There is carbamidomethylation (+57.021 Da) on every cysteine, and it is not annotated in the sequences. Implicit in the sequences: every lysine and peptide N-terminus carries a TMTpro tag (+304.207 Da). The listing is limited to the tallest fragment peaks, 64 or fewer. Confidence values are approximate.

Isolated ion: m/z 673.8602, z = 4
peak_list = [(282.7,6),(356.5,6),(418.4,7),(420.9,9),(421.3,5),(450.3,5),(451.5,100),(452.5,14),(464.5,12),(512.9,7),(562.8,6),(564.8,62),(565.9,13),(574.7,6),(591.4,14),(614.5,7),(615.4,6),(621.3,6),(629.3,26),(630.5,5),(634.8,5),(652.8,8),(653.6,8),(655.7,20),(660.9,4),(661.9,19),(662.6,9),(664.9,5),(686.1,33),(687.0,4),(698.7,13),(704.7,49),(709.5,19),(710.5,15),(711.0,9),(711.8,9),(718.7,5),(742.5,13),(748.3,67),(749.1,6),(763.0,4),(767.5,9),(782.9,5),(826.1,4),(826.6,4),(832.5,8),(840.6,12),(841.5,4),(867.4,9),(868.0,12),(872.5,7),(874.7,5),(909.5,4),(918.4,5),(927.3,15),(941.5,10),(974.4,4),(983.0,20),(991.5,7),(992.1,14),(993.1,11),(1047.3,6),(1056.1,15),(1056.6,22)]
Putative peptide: LYQMSDSQLYEAFTFLK
Est. probability: 0.99
Runners-up: none
Molecular formula: C113[13C]14H192N22[15N]4O35S
Calculated monoisotopic mass: 2691.4115 Da
Precursor error: +0.1 ppm
Share of listed intensity explained: 35%
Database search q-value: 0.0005
From protein: Dihydropyrimidinase-related protein 1 (Crmp1, P97427)
Protein's organism: Mus musculus
Specificity: one end was not made by the enzyme
Peak annotations:
y1	451.5
b9++	686.1
b8++	629.3
b3	709.5
y8++	661.9
y13++	927.3
y1 13C	452.5
b5++	464.5
b4	840.6
b12++	867.4
b10++	767.5
b4++	420.9
b1	418.4
y3++	356.5
y9++	718.7
b4 13C	841.5
y11++	826.1

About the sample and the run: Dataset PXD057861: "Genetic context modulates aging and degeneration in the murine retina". The sample was taken from Mus musculus. Proteins were subjected to digestion with trypsin. Recorded with CID fragmentation (instrument: Orbitrap Eclipse). The fragment scans are low resolution (about ±0.5 m/z).